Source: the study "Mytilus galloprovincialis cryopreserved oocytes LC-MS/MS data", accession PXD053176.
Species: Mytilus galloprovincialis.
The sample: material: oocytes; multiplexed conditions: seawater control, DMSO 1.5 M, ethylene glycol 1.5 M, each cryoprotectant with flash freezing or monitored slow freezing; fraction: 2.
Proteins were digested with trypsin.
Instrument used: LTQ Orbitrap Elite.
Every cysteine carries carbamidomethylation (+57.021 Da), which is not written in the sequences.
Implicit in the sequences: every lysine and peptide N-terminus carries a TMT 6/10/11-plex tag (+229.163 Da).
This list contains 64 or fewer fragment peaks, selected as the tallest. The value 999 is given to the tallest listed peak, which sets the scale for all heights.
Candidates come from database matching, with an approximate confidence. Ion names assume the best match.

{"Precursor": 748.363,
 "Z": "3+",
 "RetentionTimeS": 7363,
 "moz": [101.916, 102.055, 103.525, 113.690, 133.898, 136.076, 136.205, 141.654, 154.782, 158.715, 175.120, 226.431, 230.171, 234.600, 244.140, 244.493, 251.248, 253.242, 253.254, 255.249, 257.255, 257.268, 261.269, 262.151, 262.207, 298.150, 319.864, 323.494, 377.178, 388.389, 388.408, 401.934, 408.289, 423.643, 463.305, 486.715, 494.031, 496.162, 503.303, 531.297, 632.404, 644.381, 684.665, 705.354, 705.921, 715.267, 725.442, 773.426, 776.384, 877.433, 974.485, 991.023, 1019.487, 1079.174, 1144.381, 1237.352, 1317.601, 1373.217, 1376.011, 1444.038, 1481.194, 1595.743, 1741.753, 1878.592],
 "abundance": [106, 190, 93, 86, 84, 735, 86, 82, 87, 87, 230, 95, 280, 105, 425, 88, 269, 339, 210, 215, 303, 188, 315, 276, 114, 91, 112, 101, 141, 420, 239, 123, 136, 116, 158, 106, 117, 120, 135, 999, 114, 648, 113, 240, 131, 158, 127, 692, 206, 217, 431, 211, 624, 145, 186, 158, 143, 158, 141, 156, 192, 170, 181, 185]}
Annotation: 102.06 is immonium E, 136.08 is immonium Y, 175.12 is y1, 230.17 is whole tag, 244.14 is y2-18, 262.15 is y2, 377.18 is y3, 503.30 is a3, 531.30 is b3, 644.38 is b4, 705.35 is y6, 773.43 is b5, 776.38 is y7, 877.43 is y8, 974.49 is y9, 1019.49 is b7
Putative IDs:
1. ATELEMDYSPTASQLDSR [very strong, 99%]
Molecular formula: C91[13C]4H152N23[15N]O36S
Calculated monoisotopic mass: 2242.0626 Da
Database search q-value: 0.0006
From protein: Laminin, beta 1 (MGAL_10B068290, A0A8B6D042)
Organism: Mytilus galloprovincialis
Residues the ladder does not order: A1-E3, M6-D7, Y8-S9, S13-L15